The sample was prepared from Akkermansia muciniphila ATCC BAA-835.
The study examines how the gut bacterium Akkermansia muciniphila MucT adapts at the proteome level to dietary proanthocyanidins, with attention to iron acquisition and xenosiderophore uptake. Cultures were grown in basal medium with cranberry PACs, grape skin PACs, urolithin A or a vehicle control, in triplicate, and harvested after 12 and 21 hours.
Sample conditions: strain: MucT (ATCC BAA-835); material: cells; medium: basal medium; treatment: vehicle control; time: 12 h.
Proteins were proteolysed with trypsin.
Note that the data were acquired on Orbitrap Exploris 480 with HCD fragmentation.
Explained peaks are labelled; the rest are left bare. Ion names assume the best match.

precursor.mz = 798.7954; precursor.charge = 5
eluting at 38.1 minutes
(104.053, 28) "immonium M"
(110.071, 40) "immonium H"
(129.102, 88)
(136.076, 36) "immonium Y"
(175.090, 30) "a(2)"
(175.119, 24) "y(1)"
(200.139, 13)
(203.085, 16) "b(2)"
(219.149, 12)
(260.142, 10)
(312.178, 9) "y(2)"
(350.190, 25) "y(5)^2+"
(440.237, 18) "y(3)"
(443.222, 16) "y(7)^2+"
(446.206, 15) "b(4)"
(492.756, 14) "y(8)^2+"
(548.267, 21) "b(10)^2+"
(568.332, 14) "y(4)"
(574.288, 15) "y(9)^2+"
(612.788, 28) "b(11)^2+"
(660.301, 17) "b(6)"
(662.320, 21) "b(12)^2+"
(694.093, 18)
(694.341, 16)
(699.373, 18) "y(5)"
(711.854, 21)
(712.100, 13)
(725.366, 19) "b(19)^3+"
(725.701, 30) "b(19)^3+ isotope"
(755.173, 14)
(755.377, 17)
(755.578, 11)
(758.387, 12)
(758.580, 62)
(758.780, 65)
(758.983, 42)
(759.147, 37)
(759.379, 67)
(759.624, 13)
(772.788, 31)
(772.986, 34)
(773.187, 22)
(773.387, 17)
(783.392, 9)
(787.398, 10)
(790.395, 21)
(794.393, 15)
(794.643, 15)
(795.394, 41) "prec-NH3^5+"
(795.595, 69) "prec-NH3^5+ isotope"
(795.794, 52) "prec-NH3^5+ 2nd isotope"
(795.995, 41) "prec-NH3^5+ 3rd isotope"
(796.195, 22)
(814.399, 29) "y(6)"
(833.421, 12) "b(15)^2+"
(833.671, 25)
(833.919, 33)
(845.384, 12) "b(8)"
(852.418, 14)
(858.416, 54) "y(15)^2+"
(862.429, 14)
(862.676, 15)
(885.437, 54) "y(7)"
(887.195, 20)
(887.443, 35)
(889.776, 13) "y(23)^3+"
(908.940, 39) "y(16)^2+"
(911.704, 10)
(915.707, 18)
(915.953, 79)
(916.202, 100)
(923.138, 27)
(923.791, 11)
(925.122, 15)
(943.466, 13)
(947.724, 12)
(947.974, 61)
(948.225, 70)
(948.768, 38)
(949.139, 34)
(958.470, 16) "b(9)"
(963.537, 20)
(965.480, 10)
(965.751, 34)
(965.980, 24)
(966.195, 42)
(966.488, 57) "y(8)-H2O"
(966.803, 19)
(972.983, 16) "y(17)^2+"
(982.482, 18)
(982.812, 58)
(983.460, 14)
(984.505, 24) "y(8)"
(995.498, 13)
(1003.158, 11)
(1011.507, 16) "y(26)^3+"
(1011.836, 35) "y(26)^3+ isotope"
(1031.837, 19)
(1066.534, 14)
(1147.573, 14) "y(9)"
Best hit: MAKDVDNALHEVIQTWGHKTPEEAAAYVADMKQHR
Posterior probability: 0.99
Other possibilities: nothing close
Modifications: none
Monoisotopic mass: 3988.9312 Da
Share of listed intensity explained: 39%
Bonds covered: 21 of 34
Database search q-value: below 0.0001
From protein: assimilatory sulfite reductase (NADPH) (Amuc_0631, B2UPJ1)
Location: 335-369
Protein's organism: Akkermansia muciniphila
Neutral mass: 3988.941 Da
Order taken from the database: M1-A2, K3-D4, V5-D6, N7-A8, I13-T15, W16-H18, P21-A26